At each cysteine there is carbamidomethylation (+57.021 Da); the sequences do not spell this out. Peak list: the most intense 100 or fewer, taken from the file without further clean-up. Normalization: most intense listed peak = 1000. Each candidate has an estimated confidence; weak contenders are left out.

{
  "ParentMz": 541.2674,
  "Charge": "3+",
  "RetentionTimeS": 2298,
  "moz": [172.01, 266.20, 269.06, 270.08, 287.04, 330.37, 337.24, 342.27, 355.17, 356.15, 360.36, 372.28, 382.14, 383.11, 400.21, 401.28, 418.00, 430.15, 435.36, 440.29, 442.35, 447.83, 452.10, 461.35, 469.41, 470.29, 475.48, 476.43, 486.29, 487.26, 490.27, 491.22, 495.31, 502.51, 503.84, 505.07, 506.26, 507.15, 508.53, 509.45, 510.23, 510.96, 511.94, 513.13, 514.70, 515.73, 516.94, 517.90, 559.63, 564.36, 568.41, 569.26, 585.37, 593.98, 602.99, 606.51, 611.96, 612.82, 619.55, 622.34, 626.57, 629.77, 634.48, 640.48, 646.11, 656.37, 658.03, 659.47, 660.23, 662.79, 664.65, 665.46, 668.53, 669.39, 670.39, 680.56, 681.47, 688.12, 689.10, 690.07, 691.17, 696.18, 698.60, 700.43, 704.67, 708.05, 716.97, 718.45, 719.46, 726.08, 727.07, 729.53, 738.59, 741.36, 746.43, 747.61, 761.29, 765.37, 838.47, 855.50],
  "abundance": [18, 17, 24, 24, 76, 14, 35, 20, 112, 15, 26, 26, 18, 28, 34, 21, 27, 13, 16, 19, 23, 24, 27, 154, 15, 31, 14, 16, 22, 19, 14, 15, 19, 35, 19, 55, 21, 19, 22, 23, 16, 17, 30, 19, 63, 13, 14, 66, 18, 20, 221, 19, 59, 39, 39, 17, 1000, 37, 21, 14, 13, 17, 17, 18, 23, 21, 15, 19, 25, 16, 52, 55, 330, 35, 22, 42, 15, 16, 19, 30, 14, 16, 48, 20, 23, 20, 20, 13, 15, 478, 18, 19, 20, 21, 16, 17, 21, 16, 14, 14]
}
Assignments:
269.06: b3-H2O+
287.04: b3+
400.21: b4+
461.35: y8++
517.90: y9++
568.41: y10++
611.96: y11++
668.53: y12++
726.08: y13++
ID: GNDLSTISDTSPMKR
Certainty: very strong, 99%
Theoretical neutral mass: 1620.7777 Da | Explained intensity: 52% | Backbone bonds with an ion: 6 of 14 | From protein: Voltage-dependent P/Q-type calcium channel subunit alpha-1A (Cacna1a, P97445) | Observed mass: 1620.780 Da | Order not fixed by the main ion series: G1-N2, S8-R15

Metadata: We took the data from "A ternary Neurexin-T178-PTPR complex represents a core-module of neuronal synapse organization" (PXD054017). The study's record names Mus musculus and Rattus norvegicus. Sample conditions: material: brain membrane fraction; treatment: control IgG affinity purification; method: Orbitrap Elite, CID top10. The sample was digested using trypsin. MS2 fragmentation method: CID. Fragment m/z values are accurate only to about 0.5.